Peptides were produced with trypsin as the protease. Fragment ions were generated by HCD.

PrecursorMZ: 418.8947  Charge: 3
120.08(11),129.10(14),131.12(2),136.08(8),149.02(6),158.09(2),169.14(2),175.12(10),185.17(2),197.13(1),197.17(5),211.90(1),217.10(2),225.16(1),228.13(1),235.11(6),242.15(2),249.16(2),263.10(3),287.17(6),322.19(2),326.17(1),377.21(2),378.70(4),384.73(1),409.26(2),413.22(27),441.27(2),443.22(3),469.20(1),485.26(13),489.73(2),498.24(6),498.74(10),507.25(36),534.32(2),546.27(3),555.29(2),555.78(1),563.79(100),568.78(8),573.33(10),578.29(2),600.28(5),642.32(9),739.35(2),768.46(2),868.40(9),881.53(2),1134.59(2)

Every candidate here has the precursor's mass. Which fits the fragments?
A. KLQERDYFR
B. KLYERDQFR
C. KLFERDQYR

A, KLQERDYFR. Looking at matched b and y ions, we get 8 for A, 4 for B and 3 for C.

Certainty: 0.99
Peak assignments:
mz,ion
120.08,imm(F)
136.08,imm(Y)
158.09,y1-NH3
175.12,y1
225.16,b2-NH3
242.15,int. LQ
322.19,y2
377.21,b6-NH3²⁺
378.70,y5²⁺
413.22,prec-NH3³⁺
443.22,y6²⁺
485.26,y3
498.24,y7-H2O²⁺
498.74,y7-NH3²⁺
507.25,y7²⁺
563.79,y8²⁺
600.28,y4
868.40,y6-NH3